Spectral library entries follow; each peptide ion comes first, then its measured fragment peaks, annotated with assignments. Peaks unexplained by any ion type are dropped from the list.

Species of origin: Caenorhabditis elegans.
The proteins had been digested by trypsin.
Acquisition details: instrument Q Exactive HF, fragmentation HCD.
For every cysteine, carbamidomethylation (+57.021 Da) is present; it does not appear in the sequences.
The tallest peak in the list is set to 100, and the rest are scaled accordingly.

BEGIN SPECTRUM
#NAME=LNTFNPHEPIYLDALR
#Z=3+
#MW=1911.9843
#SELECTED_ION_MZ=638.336
Mass	Relative intensity [%]	label
136.076	23	imm(Y)
175.119	27	y_1
211.108	7	b_2-NH3
228.134	24	b_2
235.119	30	PH internal
267.107	7	HE internal
359.241	31	y_3
364.160	12	PHE internal
474.266	21	y_4
587.347	18	y_5
662.357	24	y_11++
750.403	12	y_6
843.434	8	y_14++
960.550	100	y_8
1089.594	28	y_9
1323.698	12	y_11
END SPECTRUM
How sure: 0.99